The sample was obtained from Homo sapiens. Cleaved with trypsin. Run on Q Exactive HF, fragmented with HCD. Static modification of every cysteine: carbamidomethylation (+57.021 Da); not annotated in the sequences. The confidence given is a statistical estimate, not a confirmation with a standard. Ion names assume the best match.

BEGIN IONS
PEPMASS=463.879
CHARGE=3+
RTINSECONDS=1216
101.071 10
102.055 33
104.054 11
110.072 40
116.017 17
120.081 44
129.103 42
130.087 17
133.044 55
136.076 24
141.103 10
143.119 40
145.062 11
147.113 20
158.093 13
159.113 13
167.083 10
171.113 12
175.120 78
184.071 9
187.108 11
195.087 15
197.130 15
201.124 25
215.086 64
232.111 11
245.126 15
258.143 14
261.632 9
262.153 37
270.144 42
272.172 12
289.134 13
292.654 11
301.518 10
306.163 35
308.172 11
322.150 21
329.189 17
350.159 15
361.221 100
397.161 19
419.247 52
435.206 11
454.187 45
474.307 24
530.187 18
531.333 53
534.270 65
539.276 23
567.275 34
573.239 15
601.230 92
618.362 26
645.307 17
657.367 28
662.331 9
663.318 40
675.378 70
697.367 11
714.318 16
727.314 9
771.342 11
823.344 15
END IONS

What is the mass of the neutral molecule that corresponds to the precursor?
That works out to 1388.615 Da: (m/z − 1.00728) × 3.

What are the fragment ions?
175.120 is y1; 306.163 is y2; 419.247 is y3; 534.270 is y4; 663.318 is y5; 823.344 is y6; 397.161 is b3; 454.187 is b4; 567.275 is b5; 727.314 is b6; 158.093 is y1-NH3; 289.134 is y2-NH3; 645.307 is y5-H2O; 133.044 is a1; 232.111 is a2; 539.276 is a5; 308.172 is internal HGI; 102.055 is imm E; 104.054 is imm M; 110.072 is imm H

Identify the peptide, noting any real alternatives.
CVHGICEDLMR (0.99)

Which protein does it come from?
Cubilin (CUBN, O60494), residues 225 to 235.